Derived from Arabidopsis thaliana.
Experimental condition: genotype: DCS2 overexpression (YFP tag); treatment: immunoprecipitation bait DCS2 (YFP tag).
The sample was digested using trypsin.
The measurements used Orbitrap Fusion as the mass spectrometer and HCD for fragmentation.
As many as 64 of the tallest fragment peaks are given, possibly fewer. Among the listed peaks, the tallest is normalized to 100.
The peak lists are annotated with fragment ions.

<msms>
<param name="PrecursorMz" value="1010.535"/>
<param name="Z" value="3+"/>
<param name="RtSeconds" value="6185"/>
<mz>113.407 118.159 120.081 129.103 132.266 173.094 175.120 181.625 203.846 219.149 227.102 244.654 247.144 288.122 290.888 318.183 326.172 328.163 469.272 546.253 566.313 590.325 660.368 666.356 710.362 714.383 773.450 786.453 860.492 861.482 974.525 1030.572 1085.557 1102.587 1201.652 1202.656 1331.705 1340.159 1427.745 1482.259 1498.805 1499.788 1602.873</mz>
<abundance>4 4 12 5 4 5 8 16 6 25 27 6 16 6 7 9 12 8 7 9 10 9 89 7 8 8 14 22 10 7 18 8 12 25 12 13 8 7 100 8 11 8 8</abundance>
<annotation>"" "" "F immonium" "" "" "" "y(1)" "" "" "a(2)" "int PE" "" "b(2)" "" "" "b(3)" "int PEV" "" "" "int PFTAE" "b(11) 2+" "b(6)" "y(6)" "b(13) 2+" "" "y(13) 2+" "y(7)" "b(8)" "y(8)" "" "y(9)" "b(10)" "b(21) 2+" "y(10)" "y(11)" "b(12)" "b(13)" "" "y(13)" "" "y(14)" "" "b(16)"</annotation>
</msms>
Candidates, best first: {"VFASGKPVPFTAESLAPEVQNSIPSSLTR": "99%"}
PTMs: none
Molecular formula: C136H217N35O43
Share of listed intensity explained: 81%
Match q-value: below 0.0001
Observed mass: 3028.583 Da
Order not shown by the fragments: V1-F2, S4-K6, P7-V8, P9-F10, S14-L15, P17-E18, P24-T28